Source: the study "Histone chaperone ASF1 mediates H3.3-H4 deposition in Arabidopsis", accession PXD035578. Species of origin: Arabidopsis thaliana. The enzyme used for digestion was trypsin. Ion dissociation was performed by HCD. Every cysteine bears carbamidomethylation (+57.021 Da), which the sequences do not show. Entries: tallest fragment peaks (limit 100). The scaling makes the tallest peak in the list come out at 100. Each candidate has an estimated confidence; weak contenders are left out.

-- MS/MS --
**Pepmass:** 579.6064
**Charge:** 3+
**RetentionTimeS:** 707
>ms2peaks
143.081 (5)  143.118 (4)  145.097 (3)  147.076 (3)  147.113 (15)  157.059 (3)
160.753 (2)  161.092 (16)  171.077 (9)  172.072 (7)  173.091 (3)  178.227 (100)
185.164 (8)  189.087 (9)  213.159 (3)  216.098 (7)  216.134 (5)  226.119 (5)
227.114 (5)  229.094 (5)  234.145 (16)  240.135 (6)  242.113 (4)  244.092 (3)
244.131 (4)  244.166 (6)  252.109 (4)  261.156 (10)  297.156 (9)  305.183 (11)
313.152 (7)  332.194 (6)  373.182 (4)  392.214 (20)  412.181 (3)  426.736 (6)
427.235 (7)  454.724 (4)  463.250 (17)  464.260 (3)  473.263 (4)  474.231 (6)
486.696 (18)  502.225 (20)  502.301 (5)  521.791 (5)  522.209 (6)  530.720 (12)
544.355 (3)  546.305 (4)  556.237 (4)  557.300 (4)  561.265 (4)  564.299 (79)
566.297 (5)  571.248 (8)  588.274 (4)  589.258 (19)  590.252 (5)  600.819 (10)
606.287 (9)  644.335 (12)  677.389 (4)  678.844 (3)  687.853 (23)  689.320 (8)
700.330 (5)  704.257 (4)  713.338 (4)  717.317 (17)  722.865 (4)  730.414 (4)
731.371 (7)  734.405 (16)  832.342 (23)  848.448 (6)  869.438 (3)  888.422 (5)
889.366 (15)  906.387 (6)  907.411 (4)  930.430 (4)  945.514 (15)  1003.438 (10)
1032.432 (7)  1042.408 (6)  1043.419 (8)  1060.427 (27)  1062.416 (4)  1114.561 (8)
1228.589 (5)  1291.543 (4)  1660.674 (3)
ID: SREESQDGNGITASASK (prob. 0.99)
Modifications: none; Elemental formula: C67H113N23O31; Intensity explained: 46%; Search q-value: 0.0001; Observed mass: 1735.797 Da; Order not fixed by the main ion series: S1-E3
Fragment ions: 147.113 is y1+ +K | 234.145 is y2+ +S | 305.183 is y3+ +A | 392.214 is y4+ +S | 463.250 is y5+ +A | 564.299 is y6+ +T | 677.389 is y7+ +I | 734.405 is y8+ +G | 848.448 is y9+ +N | 373.182 is b3+ +SRE | 502.225 is b4+ +E | 589.258 is b5+ +S | 717.317 is b6+ +Q | 832.342 is b7+ +D | 889.366 is b8+ +G | 1060.427 is b10+ +NG | 530.720 is b10++ | 216.134 is y2-H2O+ | 227.114 is b2-NH3+ | 571.248 is b5-H2O+ | 522.209 is b10-NH3++ | 474.231 is a4+ | 561.265 is a5+ | 689.320 is a6+ | 1032.432 is a10+ | 145.097 is int(TA-CO) | 172.072 is int(GN) | 173.091 is int(TA) | 216.098 is int(SQ) | 229.094 is int(GNG) | 244.092 is int(QD)